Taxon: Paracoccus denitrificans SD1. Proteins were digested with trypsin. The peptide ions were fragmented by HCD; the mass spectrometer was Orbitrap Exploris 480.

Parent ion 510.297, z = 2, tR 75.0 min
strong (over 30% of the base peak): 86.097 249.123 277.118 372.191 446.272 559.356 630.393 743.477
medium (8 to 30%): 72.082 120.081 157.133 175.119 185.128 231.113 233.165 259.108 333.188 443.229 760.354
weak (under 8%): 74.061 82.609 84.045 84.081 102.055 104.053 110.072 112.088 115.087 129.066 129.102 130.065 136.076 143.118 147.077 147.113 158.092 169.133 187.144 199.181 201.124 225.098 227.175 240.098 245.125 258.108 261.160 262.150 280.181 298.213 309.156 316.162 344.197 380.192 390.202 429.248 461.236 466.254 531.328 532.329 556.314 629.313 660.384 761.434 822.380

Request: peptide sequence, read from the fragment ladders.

The 2+ precursor at m/z 510.297 corresponds to a neutral mass of 1018.579 Da.

Starting from water plus a proton (19.018), the y series reads from the C-terminus:
y1 175.119: +156.101 = R
y2 262.150: +87.031 = S
y3 333.188: +71.038 = A
y4 446.272: +113.084 = L/I
y5 559.356: +113.084 = L/I
y6 630.393: +71.037 = A
y7 743.477: +113.084 = L/I
MH+ minus the last y ion: 276.11 = perhaps E + F (order unknown)

The b ladder begins at 1.007 (a proton) and is read from the N-terminus:
b2 277.118: +276.111 = perhaps E + F (order unknown)
b3 390.202: +113.084 = L/I
b4 461.236: +71.034 = A

The steps fix [276.111]LALLASR, where a mass stands for residues that they leave open. L is written for L/I.

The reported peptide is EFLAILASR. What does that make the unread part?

EF accounts for the 276.111 gap (calc. 276.111).
Whole peptide: calculated 1018.581 Da, measured 1018.579.

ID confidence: near certain
Assigned peaks: {"175.12": "y1+ +R", "262.15": "y2+ +S", "333.19": "y3+ +A", "446.27": "y4+ +L", "559.36": "y5+ +I", "280.18": "y5++", "630.39": "y6+ +A", "743.48": "y7+ +L", "277.12": "b2+ +EF", "390.20": "b3+ +L", "461.24": "b4+ +A", "158.09": "y1-NH3+", "245.13": "y2-NH3+", "316.16": "y3-NH3+", "429.25": "y4-NH3+", "259.11": "b2-H2O+", "372.19": "b3-H2O+", "443.23": "b4-H2O+", "556.31": "b5-H2O+", "102.06": "a1+", "249.12": "a2+", "157.13": "internal LA-CO", "185.13": "internal LA", "199.18": "internal IL-CO", "227.18": "internal IL", "233.17": "internal FL-CO", "261.16": "internal FL", "298.21": "internal LAI", "84.05": "imm. E-H2O", "86.10": "imm. L/I", "112.09": "imm. R-NH3", "120.08": "imm. F"}